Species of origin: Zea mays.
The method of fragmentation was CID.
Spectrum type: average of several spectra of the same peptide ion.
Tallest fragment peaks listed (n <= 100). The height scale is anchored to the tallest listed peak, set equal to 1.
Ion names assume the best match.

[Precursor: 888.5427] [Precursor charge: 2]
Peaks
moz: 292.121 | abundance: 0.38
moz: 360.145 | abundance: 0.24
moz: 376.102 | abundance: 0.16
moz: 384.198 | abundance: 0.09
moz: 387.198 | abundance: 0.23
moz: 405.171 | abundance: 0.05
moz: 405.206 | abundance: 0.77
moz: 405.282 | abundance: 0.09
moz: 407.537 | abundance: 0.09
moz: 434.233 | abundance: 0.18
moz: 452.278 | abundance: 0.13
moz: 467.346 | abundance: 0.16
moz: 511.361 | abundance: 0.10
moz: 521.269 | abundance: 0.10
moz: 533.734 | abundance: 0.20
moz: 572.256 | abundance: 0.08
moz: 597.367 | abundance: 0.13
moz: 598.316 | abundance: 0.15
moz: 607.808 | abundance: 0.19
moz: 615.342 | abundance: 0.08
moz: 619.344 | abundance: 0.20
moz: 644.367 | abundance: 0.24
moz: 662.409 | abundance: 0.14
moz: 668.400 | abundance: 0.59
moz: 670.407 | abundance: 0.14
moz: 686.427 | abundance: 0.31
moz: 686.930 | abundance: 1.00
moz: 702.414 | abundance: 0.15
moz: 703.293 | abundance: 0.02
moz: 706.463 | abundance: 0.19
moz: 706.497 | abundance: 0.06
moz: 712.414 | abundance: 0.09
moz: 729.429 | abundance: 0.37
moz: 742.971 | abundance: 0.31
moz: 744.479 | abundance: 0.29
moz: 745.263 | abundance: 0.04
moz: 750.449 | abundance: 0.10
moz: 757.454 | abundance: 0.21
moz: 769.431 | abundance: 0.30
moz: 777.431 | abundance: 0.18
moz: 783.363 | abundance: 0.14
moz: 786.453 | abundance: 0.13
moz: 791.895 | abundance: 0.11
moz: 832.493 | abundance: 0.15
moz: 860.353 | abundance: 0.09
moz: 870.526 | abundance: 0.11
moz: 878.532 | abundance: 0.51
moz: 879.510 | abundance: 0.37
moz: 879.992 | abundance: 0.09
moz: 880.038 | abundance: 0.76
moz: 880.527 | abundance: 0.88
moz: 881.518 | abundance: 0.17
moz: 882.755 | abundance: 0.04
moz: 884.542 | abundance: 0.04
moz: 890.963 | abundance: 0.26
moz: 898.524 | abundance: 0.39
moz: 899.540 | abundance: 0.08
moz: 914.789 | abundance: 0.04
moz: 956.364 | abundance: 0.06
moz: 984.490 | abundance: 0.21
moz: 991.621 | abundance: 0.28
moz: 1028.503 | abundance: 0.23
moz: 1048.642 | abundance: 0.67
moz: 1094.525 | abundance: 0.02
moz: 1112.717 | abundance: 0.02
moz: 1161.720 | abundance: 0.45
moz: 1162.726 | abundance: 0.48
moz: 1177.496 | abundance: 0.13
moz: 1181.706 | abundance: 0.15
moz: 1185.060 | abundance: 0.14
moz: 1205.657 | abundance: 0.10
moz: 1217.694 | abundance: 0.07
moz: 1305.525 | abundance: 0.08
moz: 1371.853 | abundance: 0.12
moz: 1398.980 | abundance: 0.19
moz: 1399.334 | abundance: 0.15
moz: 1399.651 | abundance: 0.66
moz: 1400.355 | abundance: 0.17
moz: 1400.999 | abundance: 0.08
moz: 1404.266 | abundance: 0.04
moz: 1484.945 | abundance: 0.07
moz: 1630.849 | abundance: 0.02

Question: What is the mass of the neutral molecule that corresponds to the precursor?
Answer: Mass (neutral) 1775.071 Da, computed as (m/z − 1.00728) × 2.

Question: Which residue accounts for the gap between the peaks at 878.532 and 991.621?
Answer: Measured gap 113.089 versus residue mass 113.084: a match to leucine or isoleucine (L/I).

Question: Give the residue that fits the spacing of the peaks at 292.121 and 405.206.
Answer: Spacing 113.085 -> leucine or isoleucine (L/I), residue mass 113.084.

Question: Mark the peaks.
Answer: 597.367 is y5 | 668.400 is y6 | 878.532 is y8 | 991.621 is y9 | 1048.642 is y10 | 1161.720 is y11 | 1371.853 is y13 | 686.427 is y13^2 | 1484.945 is y14 | 742.971 is y14^2 | 292.121 is b2 | 405.206 is b3 | 615.342 is b5 | 898.524 is b8 | 387.198 is b3-18 | 598.316 is b5-17 | 880.527 is b8-18 | 881.518 is b8-17 | 870.526 is a8 | 879.510 is precursor-18^2 | 619.344 is int(PIALHS) | 899.540 is b8 13C | 1162.726 is y11 13C

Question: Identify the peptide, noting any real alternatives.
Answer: QYLPLLGLPIALHSLK
Confidence in the match: 98%

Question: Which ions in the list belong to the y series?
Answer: y5, y6, y8, y9, y10, y11, y13 and y14.

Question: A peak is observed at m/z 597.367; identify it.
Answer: m/z: 597.367 | Ion: y5 | Description: the last 5 residues (LHSLK), charge 1+